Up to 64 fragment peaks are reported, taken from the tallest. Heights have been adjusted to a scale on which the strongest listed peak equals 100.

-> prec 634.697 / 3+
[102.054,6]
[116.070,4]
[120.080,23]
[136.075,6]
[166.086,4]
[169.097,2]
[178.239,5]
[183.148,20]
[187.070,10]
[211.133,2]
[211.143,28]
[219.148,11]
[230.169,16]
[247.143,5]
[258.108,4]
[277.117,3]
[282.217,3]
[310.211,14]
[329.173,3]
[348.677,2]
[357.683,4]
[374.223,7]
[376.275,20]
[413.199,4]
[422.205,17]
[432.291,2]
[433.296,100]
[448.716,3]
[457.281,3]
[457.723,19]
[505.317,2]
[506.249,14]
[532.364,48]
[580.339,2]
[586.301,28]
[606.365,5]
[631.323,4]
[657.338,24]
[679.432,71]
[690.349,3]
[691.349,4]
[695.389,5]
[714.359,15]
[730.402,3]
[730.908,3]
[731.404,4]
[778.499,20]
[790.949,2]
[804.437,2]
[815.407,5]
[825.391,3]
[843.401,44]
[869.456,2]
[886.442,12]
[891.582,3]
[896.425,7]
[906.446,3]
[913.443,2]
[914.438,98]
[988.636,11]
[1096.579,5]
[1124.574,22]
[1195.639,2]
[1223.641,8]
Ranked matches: {"(+229.16)-GSPN(+0.98)AGEAPLVFVGK(+229.16)": "98%"}
PTMs: a TMT 6/10/11-plex tag on the N-terminus, deamidation on N4 and a TMT 6/10/11-plex tag on K15 | Elemental formula: C81[13C]8H142N18[15N]2O25 | Matched intensity: 83% | Cleavages seen: 12 of 14 | From protein: Cytosol aminopeptidase (LAP3, A0ABI7ZES9) | Location: 286-300 | Protein's organism: Felis catus | Neutral mass: 1901.069 Da
Ions assigned:
  433.296 y2
  914.438 b8
  679.432 y4
  532.364 y3
  843.401 b7
  586.301 b4
  211.143 PL internal
  657.338 b5
  120.080 Imm-F
  1124.574 b10
  376.275 y1
  183.148 PL-CO internal
  778.499 y5
  230.169 cleaved tag
  714.359 b6
  310.211 PLV internal
  886.442 a8
  988.636 y7
  219.148 VF-CO internal
  187.070 N(+0.98)A internal
  1223.641 b11
  374.223 b2
  896.425 b8-H2O
  102.054 Imm-E
  815.407 a7
  247.143 VF internal
  1096.579 a10
  258.108 AGE internal
  891.582 y6
  825.391 b7-H2O
  457.281 PLVF internal
  169.097 AP internal

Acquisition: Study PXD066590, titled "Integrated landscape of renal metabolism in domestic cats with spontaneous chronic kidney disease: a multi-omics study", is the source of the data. Sample origin: Felis catus. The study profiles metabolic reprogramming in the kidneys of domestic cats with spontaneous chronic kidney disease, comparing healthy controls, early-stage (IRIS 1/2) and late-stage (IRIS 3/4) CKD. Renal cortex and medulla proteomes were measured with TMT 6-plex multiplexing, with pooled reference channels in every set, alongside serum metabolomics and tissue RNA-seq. Experimental condition: material: kidney cortex. Protein cleavage by trypsin. Instrument = Orbitrap Fusion Lumos.